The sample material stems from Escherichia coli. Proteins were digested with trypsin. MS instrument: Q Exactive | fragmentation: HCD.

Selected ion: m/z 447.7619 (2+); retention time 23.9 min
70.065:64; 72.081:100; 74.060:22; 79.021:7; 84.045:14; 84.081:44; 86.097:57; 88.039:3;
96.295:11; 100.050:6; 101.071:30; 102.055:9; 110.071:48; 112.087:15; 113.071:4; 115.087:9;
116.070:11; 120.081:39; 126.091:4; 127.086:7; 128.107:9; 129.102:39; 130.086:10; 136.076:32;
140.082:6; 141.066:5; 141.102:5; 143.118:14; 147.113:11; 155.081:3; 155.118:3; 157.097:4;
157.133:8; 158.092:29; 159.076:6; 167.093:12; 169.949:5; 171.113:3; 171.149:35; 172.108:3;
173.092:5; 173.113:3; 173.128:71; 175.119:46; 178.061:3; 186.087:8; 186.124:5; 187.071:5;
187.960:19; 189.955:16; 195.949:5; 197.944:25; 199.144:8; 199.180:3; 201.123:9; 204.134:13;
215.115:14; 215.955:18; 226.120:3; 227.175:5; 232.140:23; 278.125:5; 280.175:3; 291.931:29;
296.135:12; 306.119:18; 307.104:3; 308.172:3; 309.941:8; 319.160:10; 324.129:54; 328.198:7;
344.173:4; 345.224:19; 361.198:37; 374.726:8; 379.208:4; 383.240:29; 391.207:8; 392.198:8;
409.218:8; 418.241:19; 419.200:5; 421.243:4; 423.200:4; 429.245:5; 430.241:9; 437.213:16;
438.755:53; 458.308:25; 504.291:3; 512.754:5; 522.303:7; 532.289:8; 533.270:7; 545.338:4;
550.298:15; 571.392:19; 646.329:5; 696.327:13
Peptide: EH[Carbamidomethyl]ILLGR
Reliability: 0.70
Alternatives: none in contention
Neutral mass: 893.509 Da
Peak annotations: 84.045 -> immonium E-H2O | 86.097 -> immonium L/I | 102.055 -> a1 | 110.071 -> immonium H | 112.087 -> immonium R-NH3 | 158.092 -> y1-NH3 | 175.119 -> y1 | 215.115 -> y2-NH3 | 232.140 -> y2 | 296.135 -> a2 | 306.119 -> b2-H2O | 324.129 -> b2 | 328.198 -> y3-NH3 | 345.224 -> y3 | 374.726 -> y6-NH3++ | 383.240 -> y6++ | 409.218 -> a3 | 419.200 -> b3-H2O | 437.213 -> b3 | 438.755 -> precursor-H2O++ | 458.308 -> y4 | 522.303 -> a4 | 532.289 -> b4-H2O | 550.298 -> b4 | 571.392 -> y5